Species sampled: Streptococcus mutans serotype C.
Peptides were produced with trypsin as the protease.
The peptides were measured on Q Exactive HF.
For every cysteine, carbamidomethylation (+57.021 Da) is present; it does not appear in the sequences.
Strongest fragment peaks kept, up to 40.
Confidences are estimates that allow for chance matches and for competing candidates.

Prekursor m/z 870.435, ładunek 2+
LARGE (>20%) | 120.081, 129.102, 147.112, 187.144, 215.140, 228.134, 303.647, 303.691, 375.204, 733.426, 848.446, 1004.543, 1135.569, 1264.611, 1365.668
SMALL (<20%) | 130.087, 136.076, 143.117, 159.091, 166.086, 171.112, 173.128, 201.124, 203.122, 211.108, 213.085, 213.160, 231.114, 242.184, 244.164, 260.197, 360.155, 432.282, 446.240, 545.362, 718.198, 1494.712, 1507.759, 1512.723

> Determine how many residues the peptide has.
16 residues in total.

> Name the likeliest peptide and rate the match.
VQFTEMGVDGMLTAIK, almost certain, 99%

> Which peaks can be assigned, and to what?
y1 = 147.112 | y2 = 260.197 | y4 = 432.282 | y5 = 545.362 | y7 = 733.426 | y8 = 848.446 | y10 = 1004.543 | y11 = 1135.569 | y12 = 1264.611 | y13 = 1365.668 | y14 = 1512.723 | b2 = 228.134 | b3 = 375.204 | y1-H2O = 129.102 | y1-NH3 = 130.087 | y2-H2O = 242.184 | y14-H2O = 1494.712 | b2-NH3 = 211.108 | internal-LT-CO = 187.144 | internal-LT = 215.140 | imm F = 120.081

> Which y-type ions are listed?
y1, y2, y4, y5, y7, y8, y10, y11, y12, y13 and y14.

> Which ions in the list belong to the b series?
b2 and b3.

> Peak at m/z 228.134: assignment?
m/z: 228.134 | Ion: b2 | Description: the first 2 residues (VQ), charge 1+

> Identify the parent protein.
Transporter substrate-binding domain-containing protein (IGS65_002235, A0AAX1K3N5), residues 80 to 95.